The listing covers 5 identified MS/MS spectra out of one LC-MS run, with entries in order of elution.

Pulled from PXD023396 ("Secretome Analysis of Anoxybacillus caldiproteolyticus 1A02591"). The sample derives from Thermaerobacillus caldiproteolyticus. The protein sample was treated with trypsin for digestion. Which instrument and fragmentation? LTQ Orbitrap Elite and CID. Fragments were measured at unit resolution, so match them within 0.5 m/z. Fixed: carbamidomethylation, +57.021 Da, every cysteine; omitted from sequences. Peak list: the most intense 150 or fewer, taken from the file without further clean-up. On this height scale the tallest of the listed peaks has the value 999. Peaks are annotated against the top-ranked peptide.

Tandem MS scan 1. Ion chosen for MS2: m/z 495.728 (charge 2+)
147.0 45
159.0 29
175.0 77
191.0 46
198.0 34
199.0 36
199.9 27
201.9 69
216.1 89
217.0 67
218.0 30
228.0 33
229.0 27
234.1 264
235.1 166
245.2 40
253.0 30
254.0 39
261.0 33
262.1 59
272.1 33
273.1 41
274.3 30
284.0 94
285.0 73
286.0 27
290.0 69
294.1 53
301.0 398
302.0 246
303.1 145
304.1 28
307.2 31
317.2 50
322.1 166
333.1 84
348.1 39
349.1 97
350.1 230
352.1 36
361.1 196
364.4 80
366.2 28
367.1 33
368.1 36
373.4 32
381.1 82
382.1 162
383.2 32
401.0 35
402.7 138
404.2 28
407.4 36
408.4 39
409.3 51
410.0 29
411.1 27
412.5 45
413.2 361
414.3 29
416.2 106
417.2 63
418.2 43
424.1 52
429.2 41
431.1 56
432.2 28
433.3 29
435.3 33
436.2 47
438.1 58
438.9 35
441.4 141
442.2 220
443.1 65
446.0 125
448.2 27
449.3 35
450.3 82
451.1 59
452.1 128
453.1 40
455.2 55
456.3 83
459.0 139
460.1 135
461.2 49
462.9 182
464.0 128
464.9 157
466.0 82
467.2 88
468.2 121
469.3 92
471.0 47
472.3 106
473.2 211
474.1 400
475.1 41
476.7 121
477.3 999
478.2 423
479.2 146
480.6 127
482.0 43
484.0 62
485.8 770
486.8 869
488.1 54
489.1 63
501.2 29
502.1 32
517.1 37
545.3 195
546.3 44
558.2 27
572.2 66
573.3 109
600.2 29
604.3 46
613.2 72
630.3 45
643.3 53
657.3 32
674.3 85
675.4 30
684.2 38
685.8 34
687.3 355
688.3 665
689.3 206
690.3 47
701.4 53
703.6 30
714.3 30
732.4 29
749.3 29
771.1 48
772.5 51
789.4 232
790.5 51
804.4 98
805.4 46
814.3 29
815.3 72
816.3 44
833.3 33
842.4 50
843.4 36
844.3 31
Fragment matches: 175.0 y1 | 290.0 y2 | 361.1 y3 | 474.1 y4 | 545.3 y5 | 674.3 y6 | 789.4 y7 | 452.1 y8(2+) | 446.0 b4 | 517.1 b5 | 630.3 b6 | 701.4 b7 | 486.8 prec-H2O(2+) | 475.1 y4+i | 546.3 y5+i | 675.4 y6+i | 790.5 y7+i
Candidates:
#1 SNDEALADR, probability 99%
Bond coverage: 8 of 8
Measured neutral mass: 989.441 Da

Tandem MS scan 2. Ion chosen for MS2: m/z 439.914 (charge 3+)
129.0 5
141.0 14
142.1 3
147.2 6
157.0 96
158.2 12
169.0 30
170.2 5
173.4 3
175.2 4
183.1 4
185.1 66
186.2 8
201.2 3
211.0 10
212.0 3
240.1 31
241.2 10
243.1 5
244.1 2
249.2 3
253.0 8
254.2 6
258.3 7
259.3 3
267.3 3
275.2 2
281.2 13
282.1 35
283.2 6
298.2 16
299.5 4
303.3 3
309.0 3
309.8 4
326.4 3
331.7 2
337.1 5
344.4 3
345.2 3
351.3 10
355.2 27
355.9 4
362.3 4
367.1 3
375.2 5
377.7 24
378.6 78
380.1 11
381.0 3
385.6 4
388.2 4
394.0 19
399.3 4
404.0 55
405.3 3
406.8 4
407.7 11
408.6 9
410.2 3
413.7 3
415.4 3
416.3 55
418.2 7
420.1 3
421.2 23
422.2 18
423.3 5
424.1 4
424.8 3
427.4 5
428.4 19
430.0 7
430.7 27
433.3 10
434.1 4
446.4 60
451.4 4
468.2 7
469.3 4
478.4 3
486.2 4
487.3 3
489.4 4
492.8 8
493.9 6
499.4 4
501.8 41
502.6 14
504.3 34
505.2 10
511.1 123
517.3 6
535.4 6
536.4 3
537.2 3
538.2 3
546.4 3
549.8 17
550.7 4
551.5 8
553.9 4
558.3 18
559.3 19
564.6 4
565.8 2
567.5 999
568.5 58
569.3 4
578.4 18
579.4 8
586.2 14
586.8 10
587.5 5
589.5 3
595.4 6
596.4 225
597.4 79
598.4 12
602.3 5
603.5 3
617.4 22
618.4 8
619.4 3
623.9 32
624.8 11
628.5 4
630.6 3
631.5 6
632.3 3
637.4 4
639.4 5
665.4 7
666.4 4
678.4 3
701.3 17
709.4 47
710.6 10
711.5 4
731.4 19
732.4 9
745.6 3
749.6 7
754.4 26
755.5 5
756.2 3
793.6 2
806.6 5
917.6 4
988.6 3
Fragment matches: 504.3 y5 | 617.4 y6 | 754.4 y7 | 377.7 y7(2+) | 446.4 y8(2+) | 511.1 y9(2+) | 567.5 y10(2+) | 378.6 y10(3+) | 623.9 y11(2+) | 185.1 b2 | 501.8 y9-H2O(2+) | 157.0 a2 | 505.2 y5+i | 618.4 y6+i | 755.5 y7+i
Candidates:
#1 ALLEHHLATNAK, probability 99%
Bond coverage: 7 of 11
Measured neutral mass: 1316.720 Da

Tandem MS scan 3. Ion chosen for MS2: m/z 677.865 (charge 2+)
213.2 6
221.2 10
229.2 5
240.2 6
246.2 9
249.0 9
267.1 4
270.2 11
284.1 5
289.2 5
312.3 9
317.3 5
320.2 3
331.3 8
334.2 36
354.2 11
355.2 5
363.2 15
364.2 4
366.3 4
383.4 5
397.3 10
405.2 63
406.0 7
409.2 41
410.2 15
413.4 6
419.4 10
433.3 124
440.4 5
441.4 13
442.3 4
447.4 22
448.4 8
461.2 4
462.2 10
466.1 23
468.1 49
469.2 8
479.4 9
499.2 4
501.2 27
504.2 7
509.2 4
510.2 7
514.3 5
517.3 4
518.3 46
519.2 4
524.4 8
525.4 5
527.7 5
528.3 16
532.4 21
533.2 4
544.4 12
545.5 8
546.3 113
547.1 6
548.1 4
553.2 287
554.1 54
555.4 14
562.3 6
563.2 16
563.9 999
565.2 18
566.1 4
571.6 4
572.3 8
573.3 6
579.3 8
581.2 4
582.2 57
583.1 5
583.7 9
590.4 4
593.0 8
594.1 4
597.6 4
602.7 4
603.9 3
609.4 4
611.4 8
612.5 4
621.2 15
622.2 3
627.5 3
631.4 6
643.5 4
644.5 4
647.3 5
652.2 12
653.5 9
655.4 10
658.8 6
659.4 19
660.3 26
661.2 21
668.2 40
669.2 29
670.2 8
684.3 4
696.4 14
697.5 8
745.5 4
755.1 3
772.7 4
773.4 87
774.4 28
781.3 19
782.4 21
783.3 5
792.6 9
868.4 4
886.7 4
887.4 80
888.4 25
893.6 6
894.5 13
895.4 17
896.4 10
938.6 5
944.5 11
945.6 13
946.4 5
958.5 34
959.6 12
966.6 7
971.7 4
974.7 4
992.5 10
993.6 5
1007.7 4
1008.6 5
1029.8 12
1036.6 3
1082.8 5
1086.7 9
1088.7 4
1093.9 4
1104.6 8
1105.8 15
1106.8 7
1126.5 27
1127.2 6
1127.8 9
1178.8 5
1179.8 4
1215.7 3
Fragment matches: 773.4 y7 | 887.4 y8 | 958.5 y9 | 1126.5 y11 | 563.9 y11(2+) | 468.1 b5 | 582.2 b6 | 546.3 y5-NH3 | 469.2 b5+i | 547.1 y5-NH3+i | 583.1 b6+i | 888.4 y8+i | 959.6 y9+i
Candidates:
#1 LDPAANPLTVSEK, probability 99%
Bond coverage: 4 of 12
Measured neutral mass: 1353.715 Da

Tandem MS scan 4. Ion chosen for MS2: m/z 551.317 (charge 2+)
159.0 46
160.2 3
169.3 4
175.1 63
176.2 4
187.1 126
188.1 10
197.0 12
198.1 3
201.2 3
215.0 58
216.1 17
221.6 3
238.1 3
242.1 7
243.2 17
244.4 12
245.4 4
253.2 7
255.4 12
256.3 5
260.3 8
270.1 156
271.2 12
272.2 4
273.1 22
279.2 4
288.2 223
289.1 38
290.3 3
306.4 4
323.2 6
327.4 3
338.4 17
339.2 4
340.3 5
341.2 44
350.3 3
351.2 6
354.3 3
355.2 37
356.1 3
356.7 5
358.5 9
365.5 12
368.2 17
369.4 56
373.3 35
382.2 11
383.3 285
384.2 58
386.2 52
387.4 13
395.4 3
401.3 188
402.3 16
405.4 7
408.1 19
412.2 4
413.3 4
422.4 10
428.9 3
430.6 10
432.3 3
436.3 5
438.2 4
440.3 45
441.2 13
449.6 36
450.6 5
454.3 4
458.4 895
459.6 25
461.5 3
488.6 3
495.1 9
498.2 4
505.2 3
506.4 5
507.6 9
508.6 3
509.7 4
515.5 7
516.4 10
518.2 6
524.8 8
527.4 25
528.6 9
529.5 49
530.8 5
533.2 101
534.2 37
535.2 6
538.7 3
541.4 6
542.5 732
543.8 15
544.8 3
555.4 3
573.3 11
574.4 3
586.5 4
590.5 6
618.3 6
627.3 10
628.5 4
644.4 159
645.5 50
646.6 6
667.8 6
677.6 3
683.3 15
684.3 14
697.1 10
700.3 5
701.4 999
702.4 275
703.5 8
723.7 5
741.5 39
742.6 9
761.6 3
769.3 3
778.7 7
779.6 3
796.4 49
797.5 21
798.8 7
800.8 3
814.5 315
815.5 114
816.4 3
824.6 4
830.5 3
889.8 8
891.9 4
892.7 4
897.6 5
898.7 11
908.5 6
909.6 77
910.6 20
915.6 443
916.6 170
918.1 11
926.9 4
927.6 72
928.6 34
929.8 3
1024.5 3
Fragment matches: 175.1 y1 | 529.5 y4 | 644.4 y5 | 701.4 y6 | 814.5 y7 | 915.6 y8 | 187.1 b2 | 927.6 b9 | 270.1 b3-H2O | 383.3 b4-H2O | 440.3 b5-H2O | 909.6 b9-H2O | 159.0 a2 | 373.3 a4 | 288.2 b3 or y2 | 401.3 b4 or y3 | 458.4 y8(2+) or b5 | 542.5 prec-H2O(2+) | 441.2 b5-H2O+i | 645.5 y5+i | 702.4 y6+i | 815.5 y7+i | 910.6 b9-H2O+i | 916.6 y8+i | 928.6 b9+i
Candidates:
#1 SVTLGDQIIR, probability 99%
Bond coverage: 6 of 9
Measured neutral mass: 1100.619 Da

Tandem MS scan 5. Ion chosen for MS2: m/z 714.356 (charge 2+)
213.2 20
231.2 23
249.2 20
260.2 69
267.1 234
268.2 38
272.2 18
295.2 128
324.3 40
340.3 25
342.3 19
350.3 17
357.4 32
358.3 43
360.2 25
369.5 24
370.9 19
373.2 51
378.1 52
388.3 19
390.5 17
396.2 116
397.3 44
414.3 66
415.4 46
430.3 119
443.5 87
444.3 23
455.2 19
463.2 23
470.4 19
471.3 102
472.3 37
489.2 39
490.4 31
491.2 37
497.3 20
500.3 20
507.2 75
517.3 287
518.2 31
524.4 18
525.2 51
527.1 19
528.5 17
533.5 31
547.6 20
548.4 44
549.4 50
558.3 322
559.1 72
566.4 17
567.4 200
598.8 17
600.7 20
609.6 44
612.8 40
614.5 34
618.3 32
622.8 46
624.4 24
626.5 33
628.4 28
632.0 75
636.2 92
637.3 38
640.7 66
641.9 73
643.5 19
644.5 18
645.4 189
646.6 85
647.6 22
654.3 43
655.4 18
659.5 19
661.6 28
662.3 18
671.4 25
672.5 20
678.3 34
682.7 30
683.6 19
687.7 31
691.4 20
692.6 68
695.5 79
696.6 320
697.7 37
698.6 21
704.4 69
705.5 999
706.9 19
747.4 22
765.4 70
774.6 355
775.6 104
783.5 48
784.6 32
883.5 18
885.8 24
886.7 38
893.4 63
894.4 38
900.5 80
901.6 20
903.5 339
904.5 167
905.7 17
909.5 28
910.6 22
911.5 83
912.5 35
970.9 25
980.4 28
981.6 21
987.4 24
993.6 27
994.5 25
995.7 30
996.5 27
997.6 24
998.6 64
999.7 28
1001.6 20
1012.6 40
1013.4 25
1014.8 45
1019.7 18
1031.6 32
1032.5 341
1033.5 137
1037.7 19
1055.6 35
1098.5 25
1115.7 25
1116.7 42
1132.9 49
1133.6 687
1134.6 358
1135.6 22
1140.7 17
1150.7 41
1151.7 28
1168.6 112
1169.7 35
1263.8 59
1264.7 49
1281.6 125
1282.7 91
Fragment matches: 260.2 y2 | 373.2 y3 | 430.3 y4 | 517.3 y5 | 645.4 y6 | 774.6 y7 | 903.5 y8 | 1032.5 y9 | 1133.6 y10 | 567.4 y10(2+) | 295.2 b2 | 396.2 b3 | 525.2 b4 | 654.3 b5 | 911.5 b7 | 1168.6 b10 | 1281.6 b11 | 500.3 y5-NH3 | 628.4 y6-NH3 | 443.5 y8-H2O(2+) | 558.3 y10-H2O(2+) | 378.1 b3-H2O | 507.2 b4-H2O | 636.2 b5-H2O | 765.4 b6-H2O | 893.4 b7-H2O | 980.4 b8-H2O | 267.1 a2 | 497.3 a4 | 705.5 prec-H2O(2+) | 397.3 b3+i | 518.2 y5+i | 637.3 b5-H2O+i | 646.6 y6+i | 655.4 b5+i | 775.6 y7+i | 904.5 y8+i | 912.5 b7+i | 981.6 b8-H2O+i | 1033.5 y9+i | 1134.6 y10+i | 1169.7 b10+i | 1282.7 b11+i
Candidates:
#1 FFTEEEQSGLIK, probability 99%
Bond coverage: 10 of 11
Measured neutral mass: 1426.697 Da